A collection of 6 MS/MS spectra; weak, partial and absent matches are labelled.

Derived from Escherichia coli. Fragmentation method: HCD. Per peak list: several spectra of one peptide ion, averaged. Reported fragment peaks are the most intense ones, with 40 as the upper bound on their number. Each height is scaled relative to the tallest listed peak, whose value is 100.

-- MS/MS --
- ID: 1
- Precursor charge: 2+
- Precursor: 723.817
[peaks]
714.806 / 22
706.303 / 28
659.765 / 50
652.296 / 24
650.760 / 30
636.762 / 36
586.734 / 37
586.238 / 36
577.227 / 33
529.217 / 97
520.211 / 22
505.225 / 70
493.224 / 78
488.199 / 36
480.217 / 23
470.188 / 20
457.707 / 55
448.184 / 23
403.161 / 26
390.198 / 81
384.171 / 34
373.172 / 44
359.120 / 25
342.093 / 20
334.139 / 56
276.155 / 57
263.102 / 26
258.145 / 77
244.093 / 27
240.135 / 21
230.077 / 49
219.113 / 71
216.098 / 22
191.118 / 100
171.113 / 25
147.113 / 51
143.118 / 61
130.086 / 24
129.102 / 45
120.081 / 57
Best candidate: GLSQGSGVAFDNEK, carrying a potassium ion in place of a proton (+37.956 Da) at an undetermined site, 0.90
Assigned peaks: y1 +K at 147.113 | y2 +E at 276.155 | y3 +N at 390.198 | b2 +GL at 171.113 | b3 +S at 258.145 | y1-H2O at 129.102 | y1-NH3 at 130.086 | y3-NH3 at 373.172 | y11-H2O 2+ at 586.238 | y11-NH3 2+ at 586.734 | b3-H2O at 240.135 | a2 at 143.118 | p-H2O 2+ at 714.806 | imm(F) at 120.081

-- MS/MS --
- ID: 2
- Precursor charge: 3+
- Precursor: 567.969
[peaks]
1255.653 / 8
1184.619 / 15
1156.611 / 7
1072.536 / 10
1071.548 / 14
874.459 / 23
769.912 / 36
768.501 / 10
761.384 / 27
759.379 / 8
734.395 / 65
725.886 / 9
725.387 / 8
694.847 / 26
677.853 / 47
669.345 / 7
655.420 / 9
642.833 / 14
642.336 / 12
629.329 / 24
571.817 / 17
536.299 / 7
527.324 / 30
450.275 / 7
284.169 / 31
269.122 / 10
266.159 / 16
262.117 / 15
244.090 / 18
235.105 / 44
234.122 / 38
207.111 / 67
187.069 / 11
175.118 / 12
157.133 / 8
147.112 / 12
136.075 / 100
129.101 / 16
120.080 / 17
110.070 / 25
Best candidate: YAIANDRDSVTLVHK, 0.90
Assigned peaks: y1 +K at 147.112 | y2 +H at 284.169 | y11 2+ at 642.336 | y12 2+ +A at 677.853 | y13 2+ +I at 734.395 | y14 2+ +A at 769.912 | b2 +YA at 235.105 | y1-H2O at 129.101 | y2-H2O at 266.159 | y12-NH3 2+ at 669.345 | y13-H2O 2+ at 725.387 | y13-NH3 2+ at 725.886 | a2 at 207.111 | imm(H) at 110.070 | imm(Y) at 136.075 | y11 2+ isotope at 642.833

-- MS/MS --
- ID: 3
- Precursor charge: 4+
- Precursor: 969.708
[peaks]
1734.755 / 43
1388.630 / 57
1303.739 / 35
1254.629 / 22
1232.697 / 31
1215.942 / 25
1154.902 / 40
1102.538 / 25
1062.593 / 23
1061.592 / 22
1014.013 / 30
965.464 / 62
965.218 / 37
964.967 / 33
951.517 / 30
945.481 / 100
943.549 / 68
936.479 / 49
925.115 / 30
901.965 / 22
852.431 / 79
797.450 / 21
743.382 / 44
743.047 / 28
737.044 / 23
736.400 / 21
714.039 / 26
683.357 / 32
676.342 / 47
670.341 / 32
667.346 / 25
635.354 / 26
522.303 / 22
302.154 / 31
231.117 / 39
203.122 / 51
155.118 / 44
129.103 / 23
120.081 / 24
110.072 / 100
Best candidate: YRENRPGYPAIAISDVSHISC(cam)VGN(deam)DFGFN(deam)DIFSR, 0.60
Assigned peaks: y4 at 522.303 | b15 2+ at 852.431 | b16 2+ +V at 901.965 | b17 2+ +S at 945.481 | b18 2+ +H at 1014.013 | b18 3+ at 676.342 | b19 3+ +I at 714.039 | b20 3+ +S at 743.047 | b25 3+ at 925.115 | b17-H2O 2+ at 936.479 | imm(H) at 110.072 | imm(F) at 120.081 | b20 3+ isotope at 743.382

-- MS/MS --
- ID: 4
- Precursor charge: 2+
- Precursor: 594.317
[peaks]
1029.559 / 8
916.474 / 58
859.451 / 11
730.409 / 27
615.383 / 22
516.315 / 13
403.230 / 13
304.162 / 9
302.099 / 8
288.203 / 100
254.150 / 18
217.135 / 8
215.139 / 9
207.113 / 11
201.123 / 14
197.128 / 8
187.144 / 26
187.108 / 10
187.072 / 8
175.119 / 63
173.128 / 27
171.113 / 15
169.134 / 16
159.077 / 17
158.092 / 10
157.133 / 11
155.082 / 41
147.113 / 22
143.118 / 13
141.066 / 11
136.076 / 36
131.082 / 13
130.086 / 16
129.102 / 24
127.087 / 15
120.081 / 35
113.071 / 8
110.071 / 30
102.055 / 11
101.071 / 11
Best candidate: GTLGQ(deam)DVIDIR, 0.99
Assigned peaks: y1 +R at 175.119 | y2 +I at 288.203 | y3 +D at 403.230 | y4 +I at 516.315 | y5 +V at 615.383 | y6 +D at 730.409 | y7 +Q(deam) at 859.451 | y8 +G at 916.474 | y9 +L at 1029.559 | b2 +GT at 159.077 | y1-NH3 at 158.092 | b2-H2O at 141.066 | b3-H2O at 254.150 | a2 at 131.082 | internal-LG-CO at 143.118 | internal-LG at 171.113 | internal-GQ(deam) at 187.072 | internal-TL-CO at 187.144 | internal-TL-H2O at 197.128 | internal-TL at 215.139 | internal-GQ(deam)D at 302.099

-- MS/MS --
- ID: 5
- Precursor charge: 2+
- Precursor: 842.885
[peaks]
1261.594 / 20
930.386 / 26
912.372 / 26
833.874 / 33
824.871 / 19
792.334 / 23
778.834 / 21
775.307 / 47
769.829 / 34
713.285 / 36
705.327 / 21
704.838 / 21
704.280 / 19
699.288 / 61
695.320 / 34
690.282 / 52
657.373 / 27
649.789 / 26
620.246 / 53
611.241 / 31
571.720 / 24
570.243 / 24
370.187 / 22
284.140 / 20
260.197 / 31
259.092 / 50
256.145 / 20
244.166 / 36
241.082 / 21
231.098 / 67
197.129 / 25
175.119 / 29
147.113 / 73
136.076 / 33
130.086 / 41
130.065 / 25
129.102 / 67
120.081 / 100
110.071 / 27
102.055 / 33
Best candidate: EEFGGELIDGGPWLK with a potassium ion in place of a proton (+37.956 Da) (unlocalised), 0.90
Assigned peaks: y1 +K at 147.113 | y2 +L at 260.197 | y6 at 657.373 | b2 +EE at 259.092 | y1-H2O at 129.102 | y1-NH3 at 130.086 | y12-H2O at 1261.594 | y13-H2O 2+ at 704.838 | y13-NH3 2+ at 705.327 | y14-NH3 2+ at 769.829 | b2-H2O at 241.082 | a1 at 102.055 | a2 at 231.098 | p-H2O 2+ at 833.874 | internal-PW-CO at 256.145 | internal-PW at 284.140 | imm(F) at 120.081

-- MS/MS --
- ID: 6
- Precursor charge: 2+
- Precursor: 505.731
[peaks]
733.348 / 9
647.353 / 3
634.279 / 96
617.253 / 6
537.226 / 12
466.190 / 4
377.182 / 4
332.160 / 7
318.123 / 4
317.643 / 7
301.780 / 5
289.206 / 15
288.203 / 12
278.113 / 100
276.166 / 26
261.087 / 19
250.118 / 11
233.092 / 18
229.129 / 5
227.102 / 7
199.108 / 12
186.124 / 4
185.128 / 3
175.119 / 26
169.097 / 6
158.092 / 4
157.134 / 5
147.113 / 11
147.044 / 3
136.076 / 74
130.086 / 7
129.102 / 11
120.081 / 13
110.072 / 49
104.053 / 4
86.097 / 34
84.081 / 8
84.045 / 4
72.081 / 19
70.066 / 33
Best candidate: YNVPAMC(cam)R, 0.99
Assigned peaks: y1 +R at 175.119 | y3 +MC(cam) at 466.190 | y4 +A at 537.226 | y5 +P at 634.279 | y5 2+ at 317.643 | y6 +V at 733.348 | b2 +YN at 278.113 | b3 +V at 377.182 | y1-NH3 at 158.092 | y2-NH3 at 318.123 | y5-NH3 at 617.253 | b2-NH3 at 261.087 | a2 at 250.118 | internal-PA at 169.097 | imm(P) at 70.066 | imm(V) at 72.081 | imm(M) at 104.053 | imm(Y) at 136.076